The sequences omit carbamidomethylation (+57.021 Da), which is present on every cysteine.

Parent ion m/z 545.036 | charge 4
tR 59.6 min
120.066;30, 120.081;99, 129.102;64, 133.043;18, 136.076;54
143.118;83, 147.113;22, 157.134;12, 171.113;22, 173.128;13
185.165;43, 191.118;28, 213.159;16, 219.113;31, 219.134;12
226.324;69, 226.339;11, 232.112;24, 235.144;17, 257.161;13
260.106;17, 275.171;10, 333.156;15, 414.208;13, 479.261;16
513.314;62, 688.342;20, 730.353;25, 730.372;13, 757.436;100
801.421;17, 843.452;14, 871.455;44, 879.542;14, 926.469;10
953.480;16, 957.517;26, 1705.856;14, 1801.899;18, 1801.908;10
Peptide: IVYPTEKVNCLDKFWHK
Confidence in the match: 60%
Lower-ranked matches: none found
Peak identities:
120.066;30 ?, 120.081;99 imm. F, 129.102;64 y1-H2O, 133.043;18 imm. C(cam), 136.076;54 imm. Y
143.118;83 ?, 147.113;22 y1, 157.134;12 ?, 171.113;22 ?, 173.128;13 ?
185.165;43 a2, 191.118;28 ?, 213.159;16 b2, 219.113;31 ?, 219.134;12 ?
226.324;69 ?, 226.339;11 ?, 232.112;24 ?, 235.144;17 ?, 257.161;13 ?
260.106;17 ?, 275.171;10 ?, 333.156;15 ?, 414.208;13 ?, 479.261;16 ?
513.314;62 ?, 688.342;20 ?, 730.353;25 ?, 730.372;13 ?, 757.436;100 ?
801.421;17 ?, 843.452;14 ?, 871.455;44 ?, 879.542;14 ?, 926.469;10 ?
953.480;16 ?, 957.517;26 ?, 1705.856;14 ?, 1801.899;18 ?, 1801.908;10 y14

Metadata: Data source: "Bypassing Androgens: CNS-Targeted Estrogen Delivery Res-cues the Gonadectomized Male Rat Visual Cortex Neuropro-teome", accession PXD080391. Sample source (organism): Rattus norvegicus. Sample details: strain: Brown Norway; material: visual cortex. The sample was digested using trypsin. The instrument in this experiment was Orbitrap Exploris 480.